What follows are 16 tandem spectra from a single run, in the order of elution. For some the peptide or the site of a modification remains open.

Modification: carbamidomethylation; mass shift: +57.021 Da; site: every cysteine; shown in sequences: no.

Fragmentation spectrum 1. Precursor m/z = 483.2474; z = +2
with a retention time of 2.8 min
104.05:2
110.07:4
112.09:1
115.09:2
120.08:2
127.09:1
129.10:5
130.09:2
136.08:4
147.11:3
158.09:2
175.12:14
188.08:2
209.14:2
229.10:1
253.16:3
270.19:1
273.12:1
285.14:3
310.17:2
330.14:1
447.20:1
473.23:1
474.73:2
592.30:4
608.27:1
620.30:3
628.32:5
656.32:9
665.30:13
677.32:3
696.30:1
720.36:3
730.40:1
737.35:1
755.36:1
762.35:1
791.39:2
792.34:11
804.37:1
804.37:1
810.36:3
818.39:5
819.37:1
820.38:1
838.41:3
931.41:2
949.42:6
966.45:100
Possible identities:
- LRPCEYK 80%
Interpreted peaks: 147.11: y1, 310.17: y2, 696.30: y5, 270.19: b2, 656.32: b5, 819.37: b6, 129.10: y1-H2O, 130.09: y1-NH3, 253.16: b2-NH3, 628.32: a5, 474.73: precursor-NH3++, 112.09: imm R-NH3, 136.08: imm Y

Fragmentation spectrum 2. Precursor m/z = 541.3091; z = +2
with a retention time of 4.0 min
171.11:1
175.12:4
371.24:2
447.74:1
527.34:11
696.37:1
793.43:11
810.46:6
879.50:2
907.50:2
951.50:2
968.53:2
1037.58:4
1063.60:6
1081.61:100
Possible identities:
- LGTPADRPVR 99%
Interpreted peaks: 175.12: y1, 371.24: y3, 527.34: y4, 810.46: y7, 968.53: y9, 171.11: b2, 907.50: b9, 696.37: y6-NH3, 793.43: y7-NH3, 447.74: y8-NH3++, 951.50: y9-NH3, 879.50: a9, 1081.61: precursor

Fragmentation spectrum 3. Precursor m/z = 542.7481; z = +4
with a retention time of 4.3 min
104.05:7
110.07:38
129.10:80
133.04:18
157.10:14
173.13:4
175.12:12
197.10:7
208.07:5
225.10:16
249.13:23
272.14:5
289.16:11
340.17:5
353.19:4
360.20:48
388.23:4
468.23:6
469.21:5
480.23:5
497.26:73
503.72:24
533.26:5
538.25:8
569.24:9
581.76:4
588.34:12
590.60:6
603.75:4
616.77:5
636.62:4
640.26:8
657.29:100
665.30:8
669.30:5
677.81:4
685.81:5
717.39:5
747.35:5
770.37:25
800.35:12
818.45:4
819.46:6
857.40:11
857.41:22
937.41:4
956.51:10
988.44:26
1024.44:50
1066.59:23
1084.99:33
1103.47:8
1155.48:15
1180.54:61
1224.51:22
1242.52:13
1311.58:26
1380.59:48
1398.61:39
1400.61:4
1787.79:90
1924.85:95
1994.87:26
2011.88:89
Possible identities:
- GVSHSRPNTEDMSLCHANR 99%
Interpreted peaks: 175.12: y1, 289.16: y2, 360.20: y3, 497.26: y4, 249.13: y4++, 657.29: y5, 770.37: y6, 857.41: y7, 988.44: y8, 1103.47: y9, 616.77: y10++, 1787.79: y15, 1924.85: y16, 2011.88: y17, 503.72: y17++++, 157.10: b2, 533.26: b10++, 1180.54: b11, 1311.58: b12, 1398.61: b13, 665.30: b18+++, 272.14: y2-NH3, 480.23: y4-NH3, 640.26: y5-NH3, 1994.87: y17-NH3, 581.76: b11-H2O++, 1380.59: b13-H2O, 747.35: b14-H2O++, 129.10: a2, 538.25: precursor-H2O++++, 197.10: internal-SH-CO, 225.10: internal-SH, 468.23: internal-SHSR, 104.05: imm M, 110.07: imm H, 133.04: imm C(cam)

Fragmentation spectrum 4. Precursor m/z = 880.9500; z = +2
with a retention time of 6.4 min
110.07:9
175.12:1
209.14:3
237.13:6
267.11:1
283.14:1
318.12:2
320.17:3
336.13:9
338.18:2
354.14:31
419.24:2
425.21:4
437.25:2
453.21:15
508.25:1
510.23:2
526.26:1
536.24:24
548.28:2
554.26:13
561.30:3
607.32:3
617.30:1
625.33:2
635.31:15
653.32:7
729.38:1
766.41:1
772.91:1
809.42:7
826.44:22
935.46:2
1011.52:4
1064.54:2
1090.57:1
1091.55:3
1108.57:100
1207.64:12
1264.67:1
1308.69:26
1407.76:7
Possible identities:
- SEHVTVPGQPPAPSTTR 99%
Interpreted peaks: 175.12: y1, 561.30: y5, 729.38: y7, 826.44: y8, 1011.52: y10, 1108.57: y11, 1207.64: y12, 1308.69: y13, 1407.76: y14, 772.91: y15++, 354.14: b3, 453.21: b4, 554.26: b5, 653.32: b6, 935.46: b9, 809.42: y8-NH3, 1090.57: y11-H2O, 1091.55: y11-NH3, 336.13: b3-H2O, 536.24: b5-H2O, 635.31: b6-H2O, 425.21: a4, 526.26: a5, 625.33: a6, 209.14: internal-HV-CO, 237.13: internal-HV, 267.11: internal-EH, 283.14: internal-PGQ, 320.17: internal-HVT-H2O, 338.18: internal-HVT, 437.25: internal-HVTV, 548.28: internal-PGQPPA, 110.07: imm H

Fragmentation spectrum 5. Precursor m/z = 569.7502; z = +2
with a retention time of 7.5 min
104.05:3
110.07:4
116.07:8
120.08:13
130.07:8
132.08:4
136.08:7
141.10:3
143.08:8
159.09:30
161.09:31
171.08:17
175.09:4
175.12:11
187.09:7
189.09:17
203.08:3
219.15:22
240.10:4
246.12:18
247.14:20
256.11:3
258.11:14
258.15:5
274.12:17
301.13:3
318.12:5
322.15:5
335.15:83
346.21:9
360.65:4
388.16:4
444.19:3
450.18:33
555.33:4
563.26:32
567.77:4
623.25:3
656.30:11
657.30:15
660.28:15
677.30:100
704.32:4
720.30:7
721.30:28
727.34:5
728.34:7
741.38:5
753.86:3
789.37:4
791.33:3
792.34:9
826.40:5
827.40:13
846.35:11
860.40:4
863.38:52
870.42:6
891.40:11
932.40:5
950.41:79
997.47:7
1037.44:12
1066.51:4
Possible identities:
- TSSWNLDCR 99%
Interpreted peaks: 175.12: y1, 335.15: y2, 450.18: y3, 563.26: y4, 677.30: y5, 863.38: y6, 950.41: y7, 1037.44: y8, 189.09: b2, 318.12: y2-NH3, 660.28: y5-NH3, 846.35: y6-NH3, 932.40: y7-H2O, 171.08: b2-H2O, 258.11: b3-H2O, 444.19: b4-H2O, 161.09: a2, 246.12: internal-SW-CO, 256.11: internal-SW-H2O, 274.12: internal-SW, 301.13: internal-WN, 388.16: internal-SWN, 159.09: imm W

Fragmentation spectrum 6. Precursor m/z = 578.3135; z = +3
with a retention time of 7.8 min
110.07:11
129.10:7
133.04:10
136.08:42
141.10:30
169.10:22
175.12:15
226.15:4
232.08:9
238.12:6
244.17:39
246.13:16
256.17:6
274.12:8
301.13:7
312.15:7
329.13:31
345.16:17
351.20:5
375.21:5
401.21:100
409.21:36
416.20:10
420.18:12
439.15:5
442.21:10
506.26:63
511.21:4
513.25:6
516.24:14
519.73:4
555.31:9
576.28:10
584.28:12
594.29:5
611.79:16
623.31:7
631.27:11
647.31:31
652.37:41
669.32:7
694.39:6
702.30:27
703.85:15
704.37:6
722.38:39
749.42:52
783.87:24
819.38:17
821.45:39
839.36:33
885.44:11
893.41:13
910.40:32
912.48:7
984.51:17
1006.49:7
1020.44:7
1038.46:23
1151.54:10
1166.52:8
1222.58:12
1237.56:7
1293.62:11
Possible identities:
- KHIDEVVYPPPVDPK 99%
Interpreted peaks: 244.17: y2, 555.31: y5, 652.37: y6, 749.42: y7, 375.21: y7++, 912.48: y8, 623.31: b5, 722.38: b6, 821.45: b7, 984.51: b8, 129.10: y1-H2O, 226.15: y2-H2O, 704.37: b6-H2O, 694.39: a6, 312.15: internal-PVD, 409.21: internal-PPVD, 506.26: internal-PPPVD, 110.07: imm H, 136.08: imm Y

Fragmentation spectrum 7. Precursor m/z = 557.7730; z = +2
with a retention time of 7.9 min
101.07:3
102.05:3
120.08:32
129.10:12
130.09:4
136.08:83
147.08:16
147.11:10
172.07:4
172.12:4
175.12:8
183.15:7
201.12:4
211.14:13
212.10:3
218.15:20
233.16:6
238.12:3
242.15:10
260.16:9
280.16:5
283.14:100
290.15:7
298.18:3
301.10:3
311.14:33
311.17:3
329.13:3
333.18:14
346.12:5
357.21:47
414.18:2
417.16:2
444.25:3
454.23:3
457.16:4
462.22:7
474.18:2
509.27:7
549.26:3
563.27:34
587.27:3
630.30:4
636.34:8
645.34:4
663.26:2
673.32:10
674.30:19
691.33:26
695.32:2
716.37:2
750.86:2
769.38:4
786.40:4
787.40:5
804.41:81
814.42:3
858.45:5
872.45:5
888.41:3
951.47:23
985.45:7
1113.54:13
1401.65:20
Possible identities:
- YFLQTEDAK 99%
Interpreted peaks: 147.11: y1, 218.15: y2, 333.18: y3, 462.22: y4, 563.27: y5, 691.33: y6, 804.41: y7, 951.47: y8, 311.14: b2, 129.10: y1-H2O, 130.09: y1-NH3, 201.12: y2-NH3, 673.32: y6-H2O, 674.30: y6-NH3, 786.40: y7-H2O, 283.14: a2, 549.26: precursor-NH3++, 242.15: internal-LQ, 346.12: internal-TED, 474.18: internal-QTED, 101.07: imm Q, 102.05: imm E, 120.08: imm F, 136.08: imm Y

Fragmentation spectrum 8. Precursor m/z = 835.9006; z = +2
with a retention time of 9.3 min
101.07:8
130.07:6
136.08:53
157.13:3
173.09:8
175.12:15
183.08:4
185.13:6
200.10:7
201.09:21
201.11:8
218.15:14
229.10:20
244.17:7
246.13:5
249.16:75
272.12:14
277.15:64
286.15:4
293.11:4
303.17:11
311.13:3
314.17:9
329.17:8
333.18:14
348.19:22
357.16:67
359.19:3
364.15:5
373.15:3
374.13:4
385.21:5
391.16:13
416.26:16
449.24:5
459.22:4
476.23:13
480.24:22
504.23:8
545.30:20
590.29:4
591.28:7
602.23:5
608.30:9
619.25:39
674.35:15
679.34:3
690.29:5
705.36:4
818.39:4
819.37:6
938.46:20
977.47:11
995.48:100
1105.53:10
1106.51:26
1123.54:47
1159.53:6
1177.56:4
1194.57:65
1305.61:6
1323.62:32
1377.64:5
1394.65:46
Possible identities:
- YLAEAQGTYEELQR 99%
Interpreted peaks: 175.12: y1, 303.17: y2, 416.26: y3, 545.30: y4, 674.35: y5, 938.46: y7, 995.48: y8, 1123.54: y9, 1194.57: y10, 1323.62: y11, 1394.65: y12, 277.15: b2, 348.19: b3, 286.15: y2-NH3, 977.47: y8-H2O, 1105.53: y9-H2O, 1106.51: y9-NH3, 1177.56: y10-NH3, 1305.61: y11-H2O, 1377.64: y12-NH3, 249.16: a2, 157.13: internal-LA-CO, 173.09: internal-AE-CO, 183.08: internal-AE-H2O, 185.13: internal-LA, 200.10: internal-AQ, 201.09: internal-AE, 272.12: internal-AEA, 293.11: internal-YE, 314.17: internal-LAE, 385.21: internal-LAEA, 101.07: imm Q, 136.08: imm Y

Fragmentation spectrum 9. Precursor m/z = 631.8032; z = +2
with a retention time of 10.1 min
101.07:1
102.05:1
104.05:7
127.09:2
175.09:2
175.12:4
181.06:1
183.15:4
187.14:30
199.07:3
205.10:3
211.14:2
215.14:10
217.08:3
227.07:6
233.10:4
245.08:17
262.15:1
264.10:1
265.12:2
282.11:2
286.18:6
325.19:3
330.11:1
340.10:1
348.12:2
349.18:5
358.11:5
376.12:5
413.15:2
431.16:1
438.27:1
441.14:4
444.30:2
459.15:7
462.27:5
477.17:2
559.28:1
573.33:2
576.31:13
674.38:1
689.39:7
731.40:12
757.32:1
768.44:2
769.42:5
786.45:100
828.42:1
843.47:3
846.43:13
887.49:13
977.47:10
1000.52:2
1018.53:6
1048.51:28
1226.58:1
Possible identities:
- EDMTPLNLSSR 99%
Interpreted peaks: 175.12: y1, 262.15: y2, 349.18: y3, 462.27: y4, 576.31: y5, 689.39: y6, 786.45: y7, 887.49: y8, 1018.53: y9, 245.08: b2, 376.12: b3, 477.17: b4, 559.28: y5-NH3, 768.44: y7-H2O, 769.42: y7-NH3, 1000.52: y9-H2O, 227.07: b2-H2O, 358.11: b3-H2O, 459.15: b4-H2O, 102.05: a1, 217.08: a2, 348.12: a3, 183.15: internal-PL-CO, 205.10: internal-MT-CO, 211.14: internal-PL, 233.10: internal-MT, 325.19: internal-PLN, 438.27: internal-PLNL, 104.05: imm M

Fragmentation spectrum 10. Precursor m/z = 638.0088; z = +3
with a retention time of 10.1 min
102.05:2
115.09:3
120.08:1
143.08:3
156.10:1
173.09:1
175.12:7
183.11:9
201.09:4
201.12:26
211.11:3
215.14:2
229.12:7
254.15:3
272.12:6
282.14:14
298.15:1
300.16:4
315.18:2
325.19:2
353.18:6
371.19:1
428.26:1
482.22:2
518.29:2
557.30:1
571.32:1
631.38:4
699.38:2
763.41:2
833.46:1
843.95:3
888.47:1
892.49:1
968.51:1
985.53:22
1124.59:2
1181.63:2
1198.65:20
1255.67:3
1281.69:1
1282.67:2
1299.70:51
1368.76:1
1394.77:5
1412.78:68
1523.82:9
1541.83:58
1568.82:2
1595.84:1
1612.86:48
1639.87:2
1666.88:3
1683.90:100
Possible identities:
- EVAAELTGRPGAELTLER 99%
Interpreted peaks: 175.12: y1, 518.29: y4, 631.38: y5, 888.47: y8, 985.53: y9, 571.32: y10++, 1198.65: y11, 1299.70: y12, 1412.78: y13, 1541.83: y14, 1612.86: y15, 1683.90: y16, 229.12: b2, 300.16: b3, 371.19: b4, 968.51: y9-NH3, 1181.63: y11-NH3, 1281.69: y12-H2O, 1282.67: y12-NH3, 1394.77: y13-H2O, 1523.82: y14-H2O, 1595.84: y15-NH3, 1666.88: y16-NH3, 211.11: b2-H2O, 282.14: b3-H2O, 353.18: b4-H2O, 482.22: b5-H2O, 102.05: a1, 201.12: a2, 115.09: internal-AA-CO, 143.08: internal-AA, 215.14: internal-LT, 272.12: internal-AAE, 315.18: internal-TGR, 428.26: internal-LTGR

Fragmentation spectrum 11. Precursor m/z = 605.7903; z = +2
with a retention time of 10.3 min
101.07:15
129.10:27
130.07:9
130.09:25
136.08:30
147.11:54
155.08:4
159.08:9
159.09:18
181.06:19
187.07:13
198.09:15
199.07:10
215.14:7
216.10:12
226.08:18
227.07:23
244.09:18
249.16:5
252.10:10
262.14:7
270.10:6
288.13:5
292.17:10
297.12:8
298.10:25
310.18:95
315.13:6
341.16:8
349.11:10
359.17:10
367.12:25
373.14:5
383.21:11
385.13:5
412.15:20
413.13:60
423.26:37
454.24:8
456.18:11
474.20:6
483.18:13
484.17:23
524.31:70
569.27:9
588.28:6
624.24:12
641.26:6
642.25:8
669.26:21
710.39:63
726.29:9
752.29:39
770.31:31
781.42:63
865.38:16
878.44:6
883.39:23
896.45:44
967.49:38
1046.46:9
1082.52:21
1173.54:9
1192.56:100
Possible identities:
- QDADAWTLYK 99%
Interpreted peaks: 147.11: y1, 310.18: y2, 423.26: y3, 524.31: y4, 710.39: y5, 781.42: y6, 896.45: y7, 967.49: y8, 1082.52: y9, 244.09: b2, 315.13: b3, 129.10: y1-H2O, 130.09: y1-NH3, 292.17: y2-H2O, 878.44: y7-H2O, 226.08: b2-H2O, 227.07: b2-NH3, 297.12: b3-H2O, 298.10: b3-NH3, 412.15: b4-H2O, 413.13: b4-NH3, 483.18: b5-H2O, 484.17: b5-NH3, 669.26: b6-H2O, 770.31: b7-H2O, 883.39: b8-H2O, 1046.46: b9-H2O, 101.07: a1, 216.10: a2, 159.08: internal-DA-CO, 187.07: internal-DA, 215.14: internal-TL, 288.13: internal-WT, 341.16: internal-AWT-H2O, 359.17: internal-AWT, 474.20: internal-DAWT, 136.08: imm Y, 159.09: imm W

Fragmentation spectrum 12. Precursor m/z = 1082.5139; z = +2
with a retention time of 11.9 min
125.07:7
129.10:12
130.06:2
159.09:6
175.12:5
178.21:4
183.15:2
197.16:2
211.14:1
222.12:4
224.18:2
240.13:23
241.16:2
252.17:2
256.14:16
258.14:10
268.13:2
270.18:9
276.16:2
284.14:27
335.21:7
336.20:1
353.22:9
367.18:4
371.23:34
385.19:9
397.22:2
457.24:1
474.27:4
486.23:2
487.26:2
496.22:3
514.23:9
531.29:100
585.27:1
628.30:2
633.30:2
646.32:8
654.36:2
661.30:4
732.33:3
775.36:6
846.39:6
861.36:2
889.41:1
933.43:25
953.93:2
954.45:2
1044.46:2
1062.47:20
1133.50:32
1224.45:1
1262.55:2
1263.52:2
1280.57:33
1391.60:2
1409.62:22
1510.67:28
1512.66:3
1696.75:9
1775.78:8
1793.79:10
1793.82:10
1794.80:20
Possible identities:
- EKLPWTEFAESAEDGPTTR 99%
Interpreted peaks: 175.12: y1, 276.16: y2, 474.27: y4, 531.29: y5, 646.32: y6, 775.36: y7, 846.39: y8, 933.43: y9, 1062.47: y10, 1133.50: y11, 1280.57: y12, 1409.62: y13, 1510.67: y14, 1696.75: y15, 1793.79: y16, 953.93: y17++, 258.14: b2, 371.23: b3, 654.36: b5, 457.24: y4-NH3, 628.30: y6-H2O, 1044.46: y10-H2O, 1262.55: y12-H2O, 1391.60: y13-H2O, 1775.78: y16-H2O, 240.13: b2-H2O, 353.22: b3-H2O, 183.15: internal-LP-CO, 211.14: internal-LP, 256.14: internal-PW-CO, 284.14: internal-PW, 367.18: internal-PWT-H2O, 385.19: internal-PWT, 397.22: internal-LPW, 514.23: internal-PWTE, 661.30: internal-PWTEF, 732.33: internal-PWTEFA, 159.09: imm W, 1794.80: y16 isotope

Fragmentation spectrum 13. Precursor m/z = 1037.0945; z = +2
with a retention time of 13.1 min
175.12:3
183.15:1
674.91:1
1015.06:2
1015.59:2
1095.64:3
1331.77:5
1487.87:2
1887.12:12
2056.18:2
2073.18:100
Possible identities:
- GEPLTAGVPRPPSLLATLQR 60%
Interpreted peaks: 175.12: y1, 1095.64: y10, 674.91: y12++, 1887.12: y18, 1331.77: y12-NH3, 1487.87: y14-NH3, 2073.18: precursor

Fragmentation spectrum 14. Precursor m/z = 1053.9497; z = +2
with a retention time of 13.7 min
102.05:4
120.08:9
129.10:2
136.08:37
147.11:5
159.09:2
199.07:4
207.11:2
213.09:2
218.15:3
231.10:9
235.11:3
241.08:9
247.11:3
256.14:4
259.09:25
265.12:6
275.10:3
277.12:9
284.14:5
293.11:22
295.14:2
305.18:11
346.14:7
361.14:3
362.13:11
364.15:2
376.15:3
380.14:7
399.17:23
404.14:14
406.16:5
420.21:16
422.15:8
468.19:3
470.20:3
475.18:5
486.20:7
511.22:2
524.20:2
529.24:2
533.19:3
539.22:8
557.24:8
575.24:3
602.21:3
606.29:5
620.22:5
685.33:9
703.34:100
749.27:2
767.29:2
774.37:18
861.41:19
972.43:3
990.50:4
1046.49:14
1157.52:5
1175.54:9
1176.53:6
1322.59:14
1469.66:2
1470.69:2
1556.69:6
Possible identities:
- EEYESFFEGQSAPWDSAK 99%
Interpreted peaks: 147.11: y1, 218.15: y2, 305.18: y3, 420.21: y4, 606.29: y5, 703.34: y6, 774.37: y7, 861.41: y8, 1046.49: y10, 1322.59: y12, 1469.66: y13, 1556.69: y14, 259.09: b2, 422.15: b3, 129.10: y1-H2O, 685.33: y6-H2O, 972.43: y9-NH3, 1157.52: y11-H2O, 241.08: b2-H2O, 404.14: b3-H2O, 533.19: b4-H2O, 620.22: b5-H2O, 767.29: b6-H2O, 102.05: a1, 231.10: a2, 207.11: internal-SF-CO, 235.11: internal-SF, 256.14: internal-PW-CO, 265.12: internal-EY-CO, 275.10: internal-EY-H2O, 277.12: internal-FE, 284.14: internal-PW, 293.11: internal-EY, 295.14: internal-FF, 362.13: internal-YES-H2O, 380.14: internal-YES, 399.17: internal-PWD, 470.20: internal-APWD, 486.20: internal-PWDS, 511.22: internal-ESFF, 557.24: internal-PWDSA, 120.08: imm F, 136.08: imm Y, 159.09: imm W

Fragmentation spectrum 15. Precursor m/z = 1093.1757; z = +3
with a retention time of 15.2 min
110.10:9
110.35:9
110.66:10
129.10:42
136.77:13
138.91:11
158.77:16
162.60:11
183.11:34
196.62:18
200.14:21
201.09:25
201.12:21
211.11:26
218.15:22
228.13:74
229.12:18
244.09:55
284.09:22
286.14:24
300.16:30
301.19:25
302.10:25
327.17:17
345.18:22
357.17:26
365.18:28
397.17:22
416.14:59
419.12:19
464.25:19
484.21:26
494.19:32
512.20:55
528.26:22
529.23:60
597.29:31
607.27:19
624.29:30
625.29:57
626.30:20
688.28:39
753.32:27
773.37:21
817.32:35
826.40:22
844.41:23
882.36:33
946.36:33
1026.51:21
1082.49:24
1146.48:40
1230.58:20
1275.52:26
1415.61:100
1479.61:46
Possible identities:
- INEGDLIAEVETDKATVGFESLEECYM[Oxidation]AK 90%
Interpreted peaks: 218.15: y2, 365.18: y3, 688.28: y5, 817.32: y6, 946.36: y7, 1146.48: y9, 1275.52: y10, 1479.61: y12, 228.13: b2, 357.17: b3, 529.23: b5, 129.10: y1-H2O, 201.12: y2-NH3, 301.19: y3-CH4SO, 464.25: y4-CH4SO, 753.32: y6-CH4SO, 882.36: y7-CH4SO, 1082.49: y9-CH4SO, 1415.61: y12-CH4SO, 211.11: b2-NH3, 397.17: b4-NH3, 625.29: b6-NH3, 200.14: a2, 201.09: internal-AE, 229.12: internal-DL, 244.09: internal-NE, 284.09: internal-EGD-H2O, 286.14: internal-GDL, 300.16: internal-AEV, 302.10: internal-EGD, 327.17: internal-TDK-H2O, 345.18: internal-TDK, 416.14: internal-NEGD, 419.12: internal-EEC

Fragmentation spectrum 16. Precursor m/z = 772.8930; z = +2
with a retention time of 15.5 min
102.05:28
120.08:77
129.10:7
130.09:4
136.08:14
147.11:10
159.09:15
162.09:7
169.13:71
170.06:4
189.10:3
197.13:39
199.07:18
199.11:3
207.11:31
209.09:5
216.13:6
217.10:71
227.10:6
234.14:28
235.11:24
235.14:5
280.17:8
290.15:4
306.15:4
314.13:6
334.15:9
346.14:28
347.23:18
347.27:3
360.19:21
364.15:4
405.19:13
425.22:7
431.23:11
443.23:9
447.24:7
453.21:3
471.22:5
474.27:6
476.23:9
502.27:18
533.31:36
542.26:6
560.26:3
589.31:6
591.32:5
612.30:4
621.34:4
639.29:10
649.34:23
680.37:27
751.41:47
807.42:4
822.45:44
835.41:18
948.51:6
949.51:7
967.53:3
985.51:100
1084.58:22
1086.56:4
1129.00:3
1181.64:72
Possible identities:
- FSEPVYAAFWLSK 99%
Interpreted peaks: 147.11: y1, 234.14: y2, 347.23: y3, 533.31: y4, 680.37: y5, 751.41: y6, 822.45: y7, 985.51: y8, 1084.58: y9, 1181.64: y10, 591.32: y10++, 235.11: b2, 364.15: b3, 129.10: y1-H2O, 130.09: y1-NH3, 216.13: y2-H2O, 217.10: b2-H2O, 346.14: b3-H2O, 542.26: b5-H2O, 207.11: a2, 169.13: internal-PV-CO, 197.13: internal-PV, 199.11: internal-EP-CO, 209.09: internal-EP-H2O, 227.10: internal-EP, 290.15: internal-AAF, 314.13: internal-SEP, 334.15: internal-FW, 360.19: internal-PVY, 405.19: internal-AFW, 431.23: internal-PVYA, 447.24: internal-FWL, 453.21: internal-YAAF, 476.23: internal-AAFW, 502.27: internal-PVYAA, 649.34: internal-PVYAAF, 102.05: imm E, 120.08: imm F, 136.08: imm Y, 159.09: imm W

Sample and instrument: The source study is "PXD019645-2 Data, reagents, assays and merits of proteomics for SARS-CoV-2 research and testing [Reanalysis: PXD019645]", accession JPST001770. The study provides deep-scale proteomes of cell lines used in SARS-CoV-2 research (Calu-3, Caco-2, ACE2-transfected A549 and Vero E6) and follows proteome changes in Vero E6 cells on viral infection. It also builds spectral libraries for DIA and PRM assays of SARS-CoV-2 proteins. The protease here was trypsin. The measurements were made on Orbitrap Fusion Lumos.